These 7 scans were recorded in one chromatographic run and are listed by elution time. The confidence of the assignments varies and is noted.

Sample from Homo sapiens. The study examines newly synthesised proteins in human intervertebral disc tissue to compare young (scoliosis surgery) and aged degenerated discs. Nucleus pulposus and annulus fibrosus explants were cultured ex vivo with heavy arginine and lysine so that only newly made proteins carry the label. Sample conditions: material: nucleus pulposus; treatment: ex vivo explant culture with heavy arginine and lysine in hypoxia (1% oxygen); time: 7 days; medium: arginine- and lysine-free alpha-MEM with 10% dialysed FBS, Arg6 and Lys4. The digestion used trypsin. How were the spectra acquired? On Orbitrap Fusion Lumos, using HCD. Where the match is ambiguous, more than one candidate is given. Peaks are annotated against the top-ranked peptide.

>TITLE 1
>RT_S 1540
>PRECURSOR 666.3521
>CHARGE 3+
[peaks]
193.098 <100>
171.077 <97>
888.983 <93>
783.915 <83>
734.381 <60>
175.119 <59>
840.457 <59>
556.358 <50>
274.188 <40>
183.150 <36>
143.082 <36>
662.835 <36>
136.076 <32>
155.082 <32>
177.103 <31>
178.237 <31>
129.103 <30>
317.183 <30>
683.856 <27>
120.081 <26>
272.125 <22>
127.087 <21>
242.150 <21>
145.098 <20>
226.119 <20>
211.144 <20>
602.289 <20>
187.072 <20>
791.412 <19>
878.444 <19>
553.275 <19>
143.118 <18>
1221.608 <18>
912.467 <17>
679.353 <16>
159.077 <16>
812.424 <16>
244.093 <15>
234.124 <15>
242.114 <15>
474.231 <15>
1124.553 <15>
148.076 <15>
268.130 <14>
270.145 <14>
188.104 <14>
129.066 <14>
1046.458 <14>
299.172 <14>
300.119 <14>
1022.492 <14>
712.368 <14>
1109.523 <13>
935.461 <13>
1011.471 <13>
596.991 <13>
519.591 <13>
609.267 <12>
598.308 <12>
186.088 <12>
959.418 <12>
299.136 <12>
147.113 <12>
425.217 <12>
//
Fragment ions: no assignments
Match: no confident match
Measured neutral mass: 1996.034 Da

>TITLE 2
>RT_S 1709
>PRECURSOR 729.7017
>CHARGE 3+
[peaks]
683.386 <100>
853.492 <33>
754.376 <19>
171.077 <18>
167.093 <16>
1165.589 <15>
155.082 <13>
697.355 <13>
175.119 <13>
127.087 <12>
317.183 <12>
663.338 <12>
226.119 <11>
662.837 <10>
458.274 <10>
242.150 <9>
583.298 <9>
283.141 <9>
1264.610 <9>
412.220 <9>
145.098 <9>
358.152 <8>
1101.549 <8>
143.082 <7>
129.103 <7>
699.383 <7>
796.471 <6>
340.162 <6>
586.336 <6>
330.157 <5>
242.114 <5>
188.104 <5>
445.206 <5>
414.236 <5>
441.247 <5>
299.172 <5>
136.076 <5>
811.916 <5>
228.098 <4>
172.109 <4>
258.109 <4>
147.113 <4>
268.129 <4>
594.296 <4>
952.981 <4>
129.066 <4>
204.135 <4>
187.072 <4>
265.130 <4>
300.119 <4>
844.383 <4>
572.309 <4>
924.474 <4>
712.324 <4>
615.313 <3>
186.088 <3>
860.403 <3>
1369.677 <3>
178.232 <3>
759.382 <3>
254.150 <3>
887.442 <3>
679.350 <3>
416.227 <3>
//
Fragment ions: 127.087 is a2, 129.103 is y1-H2O, 147.113 is y1, 155.082 is b2, 204.135 is y2, 254.150 is GPV internal, 265.130 is b3-H2O, 268.129 is P[Oxidation]GP internal, 283.141 is b3, 299.172 is y3-H2O, 317.183 is y3, 340.162 is b4, 412.220 is P[Oxidation]GP[Oxidation]K internal, 414.236 is y4, 583.298 is y12^2, 697.355 is y7, 754.376 is y8, 811.916 is y17^2, 887.442 is b19^2, 924.474 is y19^2, 952.981 is y20^2, 1165.589 is y12, 1369.677 is y14
Match: GPQGPQGPVGFP[Oxidation]GP[Oxidation]KGP[Oxidation]P[Oxidation]GPP[Oxidation]GK
How sure: leaning, 65%
Other possibilities: GPQGPQGPVGFP[Oxidation]GP[Oxidation]KGPP[Oxidation]GP[Oxidation]P[Oxidation]GK [doubtful, 5%]; another sequence or form [doubtful, 30%]
Localization is not certain.
Measured neutral mass: 2186.083 Da

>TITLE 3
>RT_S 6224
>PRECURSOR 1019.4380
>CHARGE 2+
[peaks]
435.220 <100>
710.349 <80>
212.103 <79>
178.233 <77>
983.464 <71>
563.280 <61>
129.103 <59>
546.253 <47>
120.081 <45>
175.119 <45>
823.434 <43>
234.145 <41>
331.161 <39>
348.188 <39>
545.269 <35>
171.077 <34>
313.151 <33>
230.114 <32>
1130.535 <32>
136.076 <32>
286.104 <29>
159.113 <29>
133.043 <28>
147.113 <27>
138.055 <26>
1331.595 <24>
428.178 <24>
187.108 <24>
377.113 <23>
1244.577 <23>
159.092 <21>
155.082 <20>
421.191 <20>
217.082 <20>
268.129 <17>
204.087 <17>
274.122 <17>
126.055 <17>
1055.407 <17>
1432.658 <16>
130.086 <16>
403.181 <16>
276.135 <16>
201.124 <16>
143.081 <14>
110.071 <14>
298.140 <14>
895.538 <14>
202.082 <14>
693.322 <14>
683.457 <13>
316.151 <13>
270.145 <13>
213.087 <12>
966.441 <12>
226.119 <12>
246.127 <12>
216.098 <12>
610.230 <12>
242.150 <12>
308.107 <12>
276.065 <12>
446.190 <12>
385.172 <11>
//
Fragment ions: 120.081 is imm. F, 129.103 is y1-H2O, 130.086 is y1-NH3, 133.043 is imm. C(cam), 147.113 is y1, 201.124 is VT internal, 202.082 is SN internal, 212.103 is b2-H2O, 216.098 is QS internal, 217.082 is TD internal, 230.114 is b2, 234.145 is y2, 246.127 is C[Carbamidomethyl]L-CO internal, 274.122 is C[Carbamidomethyl]L internal, 276.065 is DC[Carbamidomethyl] internal, 276.135 is FQ internal, 298.140 is VTD-H2O internal, 308.107 is FC[Carbamidomethyl] internal, 313.151 is b3-H2O, 316.151 is VTD internal, 331.161 is b3, 348.188 is y3, 377.113 is TDC[Carbamidomethyl] internal, 421.191 is FC[Carbamidomethyl]L internal, 428.178 is b4-H2O, 435.220 is y4, 446.190 is b4, 545.269 is y5-H2O, 546.253 is y5-NH3, 563.280 is y5, 693.322 is y6-NH3, 710.349 is y6, 823.434 is y7, 966.441 is y8-NH3, 983.464 is y8, 1055.407 is b9, 1130.535 is y9, 1244.577 is y10, 1331.595 is y11, 1432.658 is y12
Match: [Carbamyl]-SVTDC[Carbamidomethyl]TSNFC[Carbamidomethyl]LFQSNSK
How sure: fairly confident, 90%
Formula: C83H128N24O32S2
Theoretical neutral mass: 2036.8568 Da
Measured neutral mass: 2036.861 Da
Order not fixed by the main ion series: S1-V2

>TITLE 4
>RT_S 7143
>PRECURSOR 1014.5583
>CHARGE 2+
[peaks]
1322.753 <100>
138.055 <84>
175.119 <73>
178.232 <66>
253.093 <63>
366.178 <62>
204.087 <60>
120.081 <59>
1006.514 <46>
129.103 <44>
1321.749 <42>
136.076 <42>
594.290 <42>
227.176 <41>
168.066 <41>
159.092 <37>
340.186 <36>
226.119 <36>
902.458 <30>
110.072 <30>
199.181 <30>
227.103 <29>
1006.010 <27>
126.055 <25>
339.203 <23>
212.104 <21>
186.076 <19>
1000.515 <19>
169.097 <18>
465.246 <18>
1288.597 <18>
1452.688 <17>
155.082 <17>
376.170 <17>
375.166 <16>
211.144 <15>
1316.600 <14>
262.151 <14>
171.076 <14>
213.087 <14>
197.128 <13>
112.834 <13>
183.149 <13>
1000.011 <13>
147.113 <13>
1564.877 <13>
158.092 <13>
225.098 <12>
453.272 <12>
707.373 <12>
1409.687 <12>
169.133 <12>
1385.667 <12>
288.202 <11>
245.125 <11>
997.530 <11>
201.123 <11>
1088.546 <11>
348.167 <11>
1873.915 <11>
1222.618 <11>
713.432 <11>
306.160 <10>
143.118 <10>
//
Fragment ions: no assignments
Match: unknown
Measured neutral mass: 2027.102 Da

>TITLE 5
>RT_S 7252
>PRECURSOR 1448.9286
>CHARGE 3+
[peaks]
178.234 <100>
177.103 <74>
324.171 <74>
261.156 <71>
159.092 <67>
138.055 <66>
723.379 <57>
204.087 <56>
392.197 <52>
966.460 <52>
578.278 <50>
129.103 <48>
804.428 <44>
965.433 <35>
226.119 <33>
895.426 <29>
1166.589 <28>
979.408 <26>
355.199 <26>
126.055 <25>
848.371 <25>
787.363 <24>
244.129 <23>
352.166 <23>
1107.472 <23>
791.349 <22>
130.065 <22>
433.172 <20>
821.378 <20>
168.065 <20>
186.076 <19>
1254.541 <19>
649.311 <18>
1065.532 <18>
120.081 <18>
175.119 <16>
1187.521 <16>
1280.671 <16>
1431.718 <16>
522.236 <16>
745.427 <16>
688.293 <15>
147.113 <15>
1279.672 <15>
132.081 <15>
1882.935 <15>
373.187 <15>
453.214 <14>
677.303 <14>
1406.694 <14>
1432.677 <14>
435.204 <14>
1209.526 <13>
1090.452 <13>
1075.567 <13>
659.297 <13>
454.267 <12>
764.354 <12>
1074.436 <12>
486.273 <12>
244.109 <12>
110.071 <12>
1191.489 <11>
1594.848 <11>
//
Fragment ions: 110.071 is imm. H, 120.081 is imm. F, 129.103 is y1-H2O, 147.113 is y1, 159.092 is imm. W, 177.103 is a1, 244.109 is GW internal, 244.129 is y2-NH3, 261.156 is y2, 324.171 is a2, 352.166 is b2, 392.197 is y3, 435.204 is b3-H2O, 453.214 is b3, 522.236 is b4-H2O, 578.278 is y4, 649.311 is a5, 659.297 is b5-H2O, 677.303 is b5, 764.354 is y5, 791.349 is b6, 821.378 is y6, 848.371 is b7, 965.433 is y8, 979.408 is b8, 1090.452 is b9-NH3, 1107.472 is b9, 1191.489 is y10-NH3, 1254.541 is b10
Match: [Carbamidomethyl]-FFTSHNGMQFSTWDNDNDKFEGNC[Carbamidomethyl]AEQDGSGWWMNK
How sure: tentative, 40%
Other possibilities: another sequence or form [tentative, 60%]
Measured neutral mass: 4343.764 Da

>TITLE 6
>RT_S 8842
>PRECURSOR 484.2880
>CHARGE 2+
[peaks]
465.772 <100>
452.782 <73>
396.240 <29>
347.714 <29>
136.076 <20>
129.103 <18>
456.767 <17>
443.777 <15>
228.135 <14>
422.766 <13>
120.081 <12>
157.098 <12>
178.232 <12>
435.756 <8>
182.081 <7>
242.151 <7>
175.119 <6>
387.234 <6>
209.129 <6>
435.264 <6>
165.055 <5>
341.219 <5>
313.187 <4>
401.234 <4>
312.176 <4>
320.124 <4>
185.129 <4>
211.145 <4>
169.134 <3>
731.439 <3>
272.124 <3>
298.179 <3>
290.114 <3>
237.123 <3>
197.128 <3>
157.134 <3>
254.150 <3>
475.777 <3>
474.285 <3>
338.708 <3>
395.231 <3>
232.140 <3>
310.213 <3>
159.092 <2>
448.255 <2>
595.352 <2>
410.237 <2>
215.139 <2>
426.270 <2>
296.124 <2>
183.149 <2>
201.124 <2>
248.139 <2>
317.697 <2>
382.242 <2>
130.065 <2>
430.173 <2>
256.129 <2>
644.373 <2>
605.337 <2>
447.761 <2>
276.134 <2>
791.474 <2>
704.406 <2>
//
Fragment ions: no assignments
Match: not identified
Measured neutral mass: 966.561 Da

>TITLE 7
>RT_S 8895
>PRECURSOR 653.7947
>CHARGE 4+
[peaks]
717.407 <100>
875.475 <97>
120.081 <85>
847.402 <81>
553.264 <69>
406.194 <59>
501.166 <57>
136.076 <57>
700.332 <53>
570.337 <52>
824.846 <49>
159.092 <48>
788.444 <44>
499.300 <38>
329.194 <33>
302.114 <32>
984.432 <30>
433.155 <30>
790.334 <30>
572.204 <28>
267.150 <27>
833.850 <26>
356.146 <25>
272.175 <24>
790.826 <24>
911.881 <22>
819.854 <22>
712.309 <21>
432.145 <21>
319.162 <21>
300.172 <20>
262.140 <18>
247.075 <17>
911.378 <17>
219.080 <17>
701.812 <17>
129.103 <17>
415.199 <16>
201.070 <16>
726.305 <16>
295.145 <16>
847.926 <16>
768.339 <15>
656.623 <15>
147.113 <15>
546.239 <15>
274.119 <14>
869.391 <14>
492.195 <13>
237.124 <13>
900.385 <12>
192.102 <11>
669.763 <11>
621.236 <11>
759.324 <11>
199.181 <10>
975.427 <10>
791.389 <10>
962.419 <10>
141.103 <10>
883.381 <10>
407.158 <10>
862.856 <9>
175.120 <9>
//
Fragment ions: 120.081 is imm. F, 129.103 is y1-H2O, 147.113 is y1, 159.092 is imm. W, 219.080 is a2, 247.075 is b2, 262.140 is y2, 319.162 is y3, 406.194 is y4, 407.158 is FSGD internal, 415.199 is y7-H2O^2, 433.155 is b3, 546.239 is b4, 553.264 is y5, 700.332 is y6, 847.402 is y7, 900.385 is y15^2, 975.427 is y17-H2O^2, 984.432 is y17^2
Match: MDWLVPATC[Carbamidomethyl]EPIQSVFFFSGDK + a calcium ion in place of two protons (+37.947 Da) (site open)
How sure: fairly confident, 90%
Measured neutral mass: 2611.150 Da